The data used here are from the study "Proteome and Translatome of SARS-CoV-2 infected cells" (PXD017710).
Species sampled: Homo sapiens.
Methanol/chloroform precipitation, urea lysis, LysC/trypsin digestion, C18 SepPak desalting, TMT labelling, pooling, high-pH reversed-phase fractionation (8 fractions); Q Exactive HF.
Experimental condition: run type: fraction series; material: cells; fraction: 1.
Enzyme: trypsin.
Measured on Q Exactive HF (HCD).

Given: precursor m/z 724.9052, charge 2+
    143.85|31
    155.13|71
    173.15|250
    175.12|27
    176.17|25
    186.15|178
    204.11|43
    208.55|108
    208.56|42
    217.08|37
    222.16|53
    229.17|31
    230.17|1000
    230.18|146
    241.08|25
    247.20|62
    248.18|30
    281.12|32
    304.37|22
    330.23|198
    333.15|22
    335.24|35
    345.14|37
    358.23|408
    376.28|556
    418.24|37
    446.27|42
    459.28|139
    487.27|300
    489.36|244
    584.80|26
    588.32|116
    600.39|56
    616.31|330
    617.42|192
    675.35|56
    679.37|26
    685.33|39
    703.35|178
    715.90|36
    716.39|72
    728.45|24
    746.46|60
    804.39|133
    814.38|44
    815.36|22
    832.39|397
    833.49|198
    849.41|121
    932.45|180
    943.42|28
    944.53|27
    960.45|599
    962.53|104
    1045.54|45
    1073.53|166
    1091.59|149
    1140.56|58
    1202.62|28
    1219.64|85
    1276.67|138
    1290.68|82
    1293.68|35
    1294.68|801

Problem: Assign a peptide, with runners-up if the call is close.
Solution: (tmt)-QEESEQIK(tmt)
ID confidence: 99%
Close rivals: none close

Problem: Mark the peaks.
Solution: {"int. ES": 217.08, "intact tag": 230.17, "a1": 330.23, "int. SEQ": 345.14, "b1": 358.23, "y1": 376.28, "a2": 459.28, "b2": 487.27, "y2": 489.36, "a3": 588.32, "y3-NH3": 600.39, "b3": 616.31, "y3": 617.42, "a4": 675.35, "b4-H2O": 685.33, "b4": 703.35, "prec-H2O++": 715.90, "prec-NH3++": 716.39, "y4-H2O": 728.45, "y4": 746.46, "a5": 804.39, "b5-H2O": 814.38, "b5-NH3": 815.36, "b5": 832.39, "y5": 833.49, "a6": 932.45, "b6-NH3": 943.42, "y6-H2O": 944.53, "b6": 960.45, "y6": 962.53, "a7": 1045.54, "b7": 1073.53, "y7": 1091.59}

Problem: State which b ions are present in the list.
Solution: b1, b2, b3, b4, b5, b6 and b7.